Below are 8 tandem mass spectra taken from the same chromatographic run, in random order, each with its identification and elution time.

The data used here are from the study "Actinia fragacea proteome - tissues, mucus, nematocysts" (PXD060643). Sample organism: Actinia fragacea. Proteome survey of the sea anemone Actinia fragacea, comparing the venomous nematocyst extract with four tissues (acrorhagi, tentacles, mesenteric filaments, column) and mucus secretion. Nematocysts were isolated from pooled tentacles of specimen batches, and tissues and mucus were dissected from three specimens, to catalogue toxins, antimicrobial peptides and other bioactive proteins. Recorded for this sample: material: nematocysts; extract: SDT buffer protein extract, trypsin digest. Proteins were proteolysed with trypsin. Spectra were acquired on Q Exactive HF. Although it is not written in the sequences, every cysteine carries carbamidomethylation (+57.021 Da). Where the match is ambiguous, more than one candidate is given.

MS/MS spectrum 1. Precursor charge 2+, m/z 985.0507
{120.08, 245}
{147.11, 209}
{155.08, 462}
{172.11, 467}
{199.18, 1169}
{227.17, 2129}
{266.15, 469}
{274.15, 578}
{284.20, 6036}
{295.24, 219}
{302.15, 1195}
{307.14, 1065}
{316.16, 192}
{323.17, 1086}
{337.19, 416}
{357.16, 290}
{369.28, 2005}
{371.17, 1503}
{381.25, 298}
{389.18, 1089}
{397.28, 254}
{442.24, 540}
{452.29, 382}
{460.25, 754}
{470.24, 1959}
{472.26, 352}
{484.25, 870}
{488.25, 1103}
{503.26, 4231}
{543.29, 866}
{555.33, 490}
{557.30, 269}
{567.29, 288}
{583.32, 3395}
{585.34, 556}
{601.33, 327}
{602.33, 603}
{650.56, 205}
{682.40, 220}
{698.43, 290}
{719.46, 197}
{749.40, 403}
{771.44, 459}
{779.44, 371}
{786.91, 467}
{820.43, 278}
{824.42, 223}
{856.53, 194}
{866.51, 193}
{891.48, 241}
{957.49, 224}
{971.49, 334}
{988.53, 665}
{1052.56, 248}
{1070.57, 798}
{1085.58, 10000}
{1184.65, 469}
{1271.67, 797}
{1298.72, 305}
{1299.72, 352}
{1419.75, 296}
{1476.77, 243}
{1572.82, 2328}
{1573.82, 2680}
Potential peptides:
  ILGLPGFSVPPAAFVPVCK: firm
Explained peaks: 120.08 [immonium F]; 147.11 [y1]; 155.08 [internal PG]; 199.18 [a2]; 227.17 [b2]; 266.15 [internal PPA]; 284.20 [b3]; 302.15 [internal PGF]; 307.14 [y2]; 337.19 [internal PPAA]; 357.16 [internal PVC]; 369.28 [a4]; 381.25 [internal LGLP]; 389.18 [y3-NH3]; 397.28 [b4]; 484.25 [internal PPAAF]; 488.25 [internal PGFSV]; 503.26 [y4]; 543.29 [y10²⁺]; 583.32 [internal PPAAFV]; 602.33 [y5]; 698.43 [b7]; 749.40 [y6]; 786.91 [y15²⁺]; 820.43 [y7]; 866.51 [b9-H2O]; 891.48 [y8]; 971.49 [y9-NH3]; 988.53 [y9]; 1085.58 [y10]; 1184.65 [y11]; 1572.82 [y15]; 1573.82 [y15 M+1]
Eluted at 76.4 min

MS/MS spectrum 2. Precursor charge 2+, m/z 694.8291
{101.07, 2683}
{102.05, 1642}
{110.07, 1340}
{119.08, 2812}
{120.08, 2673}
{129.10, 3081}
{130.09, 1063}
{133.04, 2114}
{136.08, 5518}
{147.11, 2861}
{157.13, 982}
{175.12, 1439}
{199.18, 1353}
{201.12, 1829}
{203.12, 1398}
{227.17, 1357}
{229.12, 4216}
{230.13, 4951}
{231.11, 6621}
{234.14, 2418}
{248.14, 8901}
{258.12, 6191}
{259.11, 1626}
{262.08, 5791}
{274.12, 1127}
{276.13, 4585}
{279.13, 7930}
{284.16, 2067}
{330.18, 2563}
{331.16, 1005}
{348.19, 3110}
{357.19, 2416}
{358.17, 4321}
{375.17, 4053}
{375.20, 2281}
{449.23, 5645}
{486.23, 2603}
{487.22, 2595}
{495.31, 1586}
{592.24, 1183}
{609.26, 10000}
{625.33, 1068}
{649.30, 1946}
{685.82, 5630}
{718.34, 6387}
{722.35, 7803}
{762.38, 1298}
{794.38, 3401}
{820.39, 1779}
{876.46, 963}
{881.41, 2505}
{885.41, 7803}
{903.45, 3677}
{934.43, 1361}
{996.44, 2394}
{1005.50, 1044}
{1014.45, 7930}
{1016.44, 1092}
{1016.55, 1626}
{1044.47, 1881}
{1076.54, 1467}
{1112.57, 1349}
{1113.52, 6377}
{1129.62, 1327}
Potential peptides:
  QFVEYLCTNSK: firm
Explained peaks: 101.07 [a1]; 102.05 [immonium E]; 120.08 [immonium F]; 129.10 [y1-H2O]; 130.09 [y1-NH3]; 133.04 [immonium C(cam)]; 136.08 [immonium Y]; 147.11 [y1]; 201.12 [internal VE-CO]; 229.12 [internal VE]; 234.14 [y2]; 248.14 [a2]; 258.12 [b2-H2O]; 259.11 [b2-NH3]; 262.08 [internal CT]; 274.12 [internal LC]; 276.13 [b2]; 331.16 [y3-NH3]; 348.19 [y3]; 357.19 [b3-H2O]; 358.17 [b3-NH3]; 375.17 [internal LCT]; 375.20 [b3]; 449.23 [y4]; 486.23 [b4-H2O]; 487.22 [b4-NH3]; 592.24 [y5-NH3]; 609.26 [y5]; 649.30 [b5-H2O]; 685.82 [precursor-H2O²⁺]; 722.35 [y6]; 762.38 [b6-H2O]; 885.41 [y7]; 996.44 [y8-H2O]; 1014.45 [y8]; 1113.52 [y9]
Eluted at 43.1 min

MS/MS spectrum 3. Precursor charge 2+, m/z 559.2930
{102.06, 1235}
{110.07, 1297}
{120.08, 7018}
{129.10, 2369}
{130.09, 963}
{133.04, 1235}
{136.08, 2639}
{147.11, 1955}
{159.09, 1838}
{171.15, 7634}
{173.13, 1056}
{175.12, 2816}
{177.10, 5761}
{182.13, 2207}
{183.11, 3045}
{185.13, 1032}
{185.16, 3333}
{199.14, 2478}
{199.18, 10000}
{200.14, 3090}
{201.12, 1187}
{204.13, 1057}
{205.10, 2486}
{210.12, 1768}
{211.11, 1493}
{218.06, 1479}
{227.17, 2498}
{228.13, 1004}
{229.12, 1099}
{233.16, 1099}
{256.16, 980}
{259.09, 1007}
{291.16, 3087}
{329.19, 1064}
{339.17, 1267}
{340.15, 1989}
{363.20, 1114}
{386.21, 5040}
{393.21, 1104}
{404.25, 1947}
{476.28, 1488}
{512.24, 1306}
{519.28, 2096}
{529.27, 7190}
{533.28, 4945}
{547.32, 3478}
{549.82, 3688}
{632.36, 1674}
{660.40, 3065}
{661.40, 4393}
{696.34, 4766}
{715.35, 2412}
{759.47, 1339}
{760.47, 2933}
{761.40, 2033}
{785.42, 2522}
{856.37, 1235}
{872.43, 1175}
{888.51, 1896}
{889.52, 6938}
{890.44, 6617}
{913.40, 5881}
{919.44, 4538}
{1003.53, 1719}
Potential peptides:
  VVGFWPNGNK: firm
Explained peaks: 120.08 [immonium F]; 129.10 [y1-H2O]; 130.09 [y1-NH3]; 147.11 [y1]; 159.09 [immonium W]; 171.15 [a2]; 199.14 [b2]; 256.16 [b3]; 512.24 [y5-NH3]; 529.27 [y5]; 715.35 [y6]; 919.44 [y8]
Looks chimeric with: QVEVLALTSR, 2+, precursor 558.32. Ions: 175.12 [y1]; 228.13 [b2]; 363.20 [y3]; 476.28 [y4]; 547.32 [y5]; 660.40 [y6]; 759.47 [y7]; 888.51 [y8]
Eluted at 45.7 min

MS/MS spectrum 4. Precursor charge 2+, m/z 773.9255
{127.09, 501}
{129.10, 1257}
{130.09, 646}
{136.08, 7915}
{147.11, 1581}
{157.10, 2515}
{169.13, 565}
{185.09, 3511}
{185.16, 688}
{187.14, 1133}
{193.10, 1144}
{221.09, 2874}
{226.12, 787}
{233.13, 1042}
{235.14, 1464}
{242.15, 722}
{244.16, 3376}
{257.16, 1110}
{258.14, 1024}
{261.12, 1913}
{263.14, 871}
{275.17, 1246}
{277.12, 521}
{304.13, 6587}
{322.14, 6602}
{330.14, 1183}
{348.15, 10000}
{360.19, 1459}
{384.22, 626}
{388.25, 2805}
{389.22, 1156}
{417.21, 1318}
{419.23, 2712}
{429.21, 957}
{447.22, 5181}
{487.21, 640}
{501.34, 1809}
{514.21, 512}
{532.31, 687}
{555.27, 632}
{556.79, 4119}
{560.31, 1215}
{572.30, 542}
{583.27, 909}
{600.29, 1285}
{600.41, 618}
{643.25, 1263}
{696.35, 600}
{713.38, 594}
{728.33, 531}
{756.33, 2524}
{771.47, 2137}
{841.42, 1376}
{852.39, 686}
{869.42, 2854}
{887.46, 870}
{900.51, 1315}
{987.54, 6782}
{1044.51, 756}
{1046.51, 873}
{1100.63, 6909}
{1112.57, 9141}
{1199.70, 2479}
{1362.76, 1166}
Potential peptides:
  SPYVISEGNVILQK: firm
Explained peaks: 129.10 [y1-H2O]; 130.09 [y1-NH3]; 136.08 [immonium Y]; 147.11 [y1]; 157.10 [a2]; 185.09 [b2]; 233.13 [internal PY-CO]; 235.14 [internal YV-CO]; 242.15 [internal LQ]; 257.16 [y2-H2O]; 258.14 [y2-NH3]; 261.12 [internal PY]; 263.14 [internal YV]; 275.17 [y2]; 330.14 [b3-H2O]; 348.15 [b3]; 360.19 [internal PYV]; 384.22 [internal GNVI]; 388.25 [y3]; 419.23 [a4]; 429.21 [b4-H2O]; 447.22 [b4]; 501.34 [y4]; 532.31 [a5]; 560.31 [b5]; 600.41 [y5]; 771.47 [y7]; 900.51 [y8]; 987.54 [y9]; 1046.51 [b10]; 1100.63 [y10]; 1199.70 [y11]; 1362.76 [y12]
Eluted at 53.5 min

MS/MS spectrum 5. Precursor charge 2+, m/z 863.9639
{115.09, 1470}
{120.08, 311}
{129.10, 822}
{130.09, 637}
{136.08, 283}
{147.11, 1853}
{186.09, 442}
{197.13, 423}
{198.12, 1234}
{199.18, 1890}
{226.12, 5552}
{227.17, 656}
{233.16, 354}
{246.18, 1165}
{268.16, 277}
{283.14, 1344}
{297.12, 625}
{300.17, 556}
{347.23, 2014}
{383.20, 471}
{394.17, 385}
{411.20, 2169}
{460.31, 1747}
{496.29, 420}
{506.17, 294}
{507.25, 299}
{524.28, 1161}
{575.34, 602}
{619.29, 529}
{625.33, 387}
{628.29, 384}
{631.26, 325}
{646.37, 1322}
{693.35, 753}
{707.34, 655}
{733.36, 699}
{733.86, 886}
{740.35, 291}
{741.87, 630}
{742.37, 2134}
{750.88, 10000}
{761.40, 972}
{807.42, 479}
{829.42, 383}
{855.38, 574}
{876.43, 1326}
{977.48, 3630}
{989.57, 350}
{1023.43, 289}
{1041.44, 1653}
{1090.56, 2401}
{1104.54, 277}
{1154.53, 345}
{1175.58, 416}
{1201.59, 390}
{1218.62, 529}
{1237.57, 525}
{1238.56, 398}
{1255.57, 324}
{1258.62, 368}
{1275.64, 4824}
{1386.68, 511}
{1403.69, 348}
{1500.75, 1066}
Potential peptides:
  LLPQGQLTDDADITVK: firm
Explained peaks: 129.10 [y1-H2O]; 130.09 [y1-NH3]; 147.11 [y1]; 186.09 [internal QG]; 198.12 [internal PQ-CO]; 199.18 [a2]; 226.12 [internal PQ]; 227.17 [b2]; 246.18 [y2]; 283.14 [internal PQG]; 347.23 [y3]; 411.20 [internal PQGQ]; 460.31 [y4]; 524.28 [internal PQGQL]; 575.34 [y5]; 625.33 [internal PQGQLT]; 646.37 [y6]; 693.35 [y13-H2O²⁺]; 741.87 [y14-H2O²⁺]; 742.37 [y14-NH3²⁺]; 750.88 [y14²⁺]; 761.40 [y7]; 807.42 [y15²⁺]; 876.43 [y8]; 977.48 [y9]; 1090.56 [y10]; 1201.59 [y11-NH3]; 1218.62 [y11]; 1258.62 [y12-NH3]; 1275.64 [y12]; 1386.68 [y13-NH3]; 1403.69 [y13]; 1500.75 [y14]
Eluted at 53.3 min

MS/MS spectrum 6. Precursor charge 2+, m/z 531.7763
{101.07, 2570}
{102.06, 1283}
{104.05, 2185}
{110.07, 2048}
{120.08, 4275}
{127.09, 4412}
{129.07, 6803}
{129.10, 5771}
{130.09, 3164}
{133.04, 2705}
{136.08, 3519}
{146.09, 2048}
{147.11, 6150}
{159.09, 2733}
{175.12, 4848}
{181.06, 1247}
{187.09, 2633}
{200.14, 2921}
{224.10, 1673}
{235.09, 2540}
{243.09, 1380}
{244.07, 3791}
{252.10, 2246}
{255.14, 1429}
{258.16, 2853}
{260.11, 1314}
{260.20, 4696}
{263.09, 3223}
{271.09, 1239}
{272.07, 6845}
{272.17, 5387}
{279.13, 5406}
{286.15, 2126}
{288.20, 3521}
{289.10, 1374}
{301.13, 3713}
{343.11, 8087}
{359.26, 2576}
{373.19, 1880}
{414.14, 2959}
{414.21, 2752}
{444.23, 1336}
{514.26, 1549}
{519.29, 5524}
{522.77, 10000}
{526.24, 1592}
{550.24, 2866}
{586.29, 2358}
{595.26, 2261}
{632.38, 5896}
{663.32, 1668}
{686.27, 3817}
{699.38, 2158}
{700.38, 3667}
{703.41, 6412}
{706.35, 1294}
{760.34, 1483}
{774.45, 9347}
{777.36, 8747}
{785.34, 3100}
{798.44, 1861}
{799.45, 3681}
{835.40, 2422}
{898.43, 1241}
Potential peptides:
  QCAALCVLK: firm
Explained peaks: 101.07 [a1]; 129.10 [y1-H2O]; 130.09 [y1-NH3]; 133.04 [immonium C(cam)]; 147.11 [y1]; 260.20 [y2]; 271.09 [b2-H2O]; 272.07 [b2-NH3]; 289.10 [b2]; 343.11 [b3-NH3]; 359.26 [y3]; 373.19 [internal LCV]; 414.14 [b4-NH3]; 444.23 [internal ALCV]; 519.29 [y4]; 522.77 [precursor-H2O²⁺]; 526.24 [b5-H2O]; 632.38 [y5]; 686.27 [b6-H2O]; 703.41 [y6]; 774.45 [y7]; 785.34 [b7-H2O]; 898.43 [b8-H2O]
Eluted at 36.6 min

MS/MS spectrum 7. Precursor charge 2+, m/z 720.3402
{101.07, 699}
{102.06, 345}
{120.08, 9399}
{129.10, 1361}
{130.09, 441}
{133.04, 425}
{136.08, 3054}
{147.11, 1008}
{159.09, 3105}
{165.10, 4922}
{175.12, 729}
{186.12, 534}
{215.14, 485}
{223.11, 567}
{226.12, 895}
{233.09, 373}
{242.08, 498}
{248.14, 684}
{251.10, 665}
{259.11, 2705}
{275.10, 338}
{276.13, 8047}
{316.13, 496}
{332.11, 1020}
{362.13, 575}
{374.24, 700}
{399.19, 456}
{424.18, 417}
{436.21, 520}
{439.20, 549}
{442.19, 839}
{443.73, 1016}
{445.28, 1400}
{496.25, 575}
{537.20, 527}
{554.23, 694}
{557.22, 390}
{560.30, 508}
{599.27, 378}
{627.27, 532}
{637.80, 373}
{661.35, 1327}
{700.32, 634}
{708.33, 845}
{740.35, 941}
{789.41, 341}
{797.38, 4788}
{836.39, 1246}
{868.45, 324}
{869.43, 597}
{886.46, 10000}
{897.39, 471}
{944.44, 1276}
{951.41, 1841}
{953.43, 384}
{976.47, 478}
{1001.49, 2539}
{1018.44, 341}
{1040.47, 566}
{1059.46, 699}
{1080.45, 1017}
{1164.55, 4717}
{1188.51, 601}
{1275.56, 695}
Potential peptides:
  FQYDPQTDANIK: good
Explained peaks: 101.07 [immonium Q]; 120.08 [immonium F]; 129.10 [y1-H2O]; 130.09 [y1-NH3]; 136.08 [immonium Y]; 147.11 [y1]; 226.12 [internal PQ]; 248.14 [a2]; 259.11 [b2-NH3]; 276.13 [b2]; 374.24 [y3]; 439.20 [b3]; 442.19 [internal DPQT]; 443.73 [y8²⁺]; 445.28 [y4]; 537.20 [b4-NH3]; 554.23 [b4]; 560.30 [y5]; 627.27 [internal PQTDAN]; 637.80 [y11-H2O²⁺]; 661.35 [y6]; 789.41 [y7]; 868.45 [y8-H2O]; 869.43 [y8-NH3]; 886.46 [y8]; 1001.49 [y9]; 1164.55 [y10]; 1275.56 [b11-H2O]
Eluted at 37.4 min

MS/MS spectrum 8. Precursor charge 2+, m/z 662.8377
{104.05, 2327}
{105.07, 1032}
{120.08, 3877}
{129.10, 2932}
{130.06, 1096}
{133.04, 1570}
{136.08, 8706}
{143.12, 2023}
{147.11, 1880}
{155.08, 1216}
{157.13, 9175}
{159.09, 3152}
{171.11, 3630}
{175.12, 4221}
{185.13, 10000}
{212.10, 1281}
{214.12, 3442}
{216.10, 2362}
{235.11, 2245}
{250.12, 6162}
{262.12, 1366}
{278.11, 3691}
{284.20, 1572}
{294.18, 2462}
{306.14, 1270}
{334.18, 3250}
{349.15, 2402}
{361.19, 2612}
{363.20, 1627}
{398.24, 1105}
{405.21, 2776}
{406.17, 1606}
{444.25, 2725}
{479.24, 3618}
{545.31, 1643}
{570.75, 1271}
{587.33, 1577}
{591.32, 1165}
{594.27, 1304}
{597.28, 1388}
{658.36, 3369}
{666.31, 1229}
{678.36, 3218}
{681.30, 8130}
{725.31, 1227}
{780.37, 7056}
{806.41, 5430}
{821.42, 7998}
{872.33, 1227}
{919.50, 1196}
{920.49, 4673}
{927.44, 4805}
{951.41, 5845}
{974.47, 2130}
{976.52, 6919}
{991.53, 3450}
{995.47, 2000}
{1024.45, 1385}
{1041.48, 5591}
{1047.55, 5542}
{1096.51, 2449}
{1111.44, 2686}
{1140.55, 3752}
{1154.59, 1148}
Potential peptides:
  AIVNFVSDGSTSK: good
Explained peaks: 120.08 [immonium F]; 129.10 [y1-H2O]; 147.11 [y1]; 157.13 [a2]; 185.13 [b2]; 284.20 [b3]; 334.18 [internal FVS]; 361.19 [internal VNF]; 398.24 [b4]; 479.24 [y5]; 545.31 [b5]; 594.27 [y6]; 681.30 [y7]; 780.37 [y8]; 927.44 [y9]; 1024.45 [y10-NH3]; 1041.48 [y10]; 1140.55 [y11]
Eluted at 41.7 min